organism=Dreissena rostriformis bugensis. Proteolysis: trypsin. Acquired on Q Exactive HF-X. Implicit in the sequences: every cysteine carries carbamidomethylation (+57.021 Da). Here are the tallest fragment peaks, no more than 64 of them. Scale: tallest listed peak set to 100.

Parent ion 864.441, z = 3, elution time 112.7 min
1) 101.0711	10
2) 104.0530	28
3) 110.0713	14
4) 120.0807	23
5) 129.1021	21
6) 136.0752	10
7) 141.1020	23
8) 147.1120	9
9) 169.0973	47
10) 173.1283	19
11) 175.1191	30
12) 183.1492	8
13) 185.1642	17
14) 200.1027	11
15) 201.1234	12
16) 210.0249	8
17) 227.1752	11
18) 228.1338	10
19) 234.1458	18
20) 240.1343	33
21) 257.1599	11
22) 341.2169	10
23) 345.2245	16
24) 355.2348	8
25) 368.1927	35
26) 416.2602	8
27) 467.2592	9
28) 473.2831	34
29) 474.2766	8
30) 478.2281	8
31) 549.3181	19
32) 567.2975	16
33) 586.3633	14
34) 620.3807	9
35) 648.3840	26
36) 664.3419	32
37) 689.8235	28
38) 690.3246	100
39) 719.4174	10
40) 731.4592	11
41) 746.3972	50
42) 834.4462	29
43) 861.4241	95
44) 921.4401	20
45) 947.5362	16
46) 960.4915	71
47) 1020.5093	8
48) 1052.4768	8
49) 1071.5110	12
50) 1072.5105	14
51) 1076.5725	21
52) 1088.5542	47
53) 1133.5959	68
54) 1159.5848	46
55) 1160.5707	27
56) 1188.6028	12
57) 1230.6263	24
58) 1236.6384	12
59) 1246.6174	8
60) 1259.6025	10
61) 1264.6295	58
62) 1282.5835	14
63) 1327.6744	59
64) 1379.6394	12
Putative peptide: LVGAAHVADLEGMPAAQVDCLGAGVR[+14.0157]
Estimated confidence: 0.45
Precursor neutral mass: 2590.301 Da
Peak identities: 861.4241 y8, 960.4915 y9, 1133.5959 b12, 1327.6744 y13, 1264.6295 b13, 746.3972 y7, 1088.5542 y10, 169.0973 internal PA, 1159.5848 y11, 368.1927 internal PAAQ, 473.2831 y5, 240.1343 internal PAA, 664.3419 y13++, 834.4462 b9, 104.0530 M immonium, 648.3840 b7, 1230.6263 y12, 141.1020 internal PA-CO, 1076.5725 b11, 549.3181 b6, 185.1642 a2, 345.2245 y3, 567.2975 b12++, 947.5362 b10, 110.0713 H immonium, 1072.5105 y10-NH3 isotope, 586.3633 y6, 1236.6384 a13, 1071.5110 y10-NH3, 200.1027 internal AQ, 719.4174 b8, 341.2169 b4, 228.1338 internal QV, 101.0711 Q immonium, 467.2592 internal PAAQV, 474.2766 b10++, 416.2602 y4, 1246.6174 b13-H2O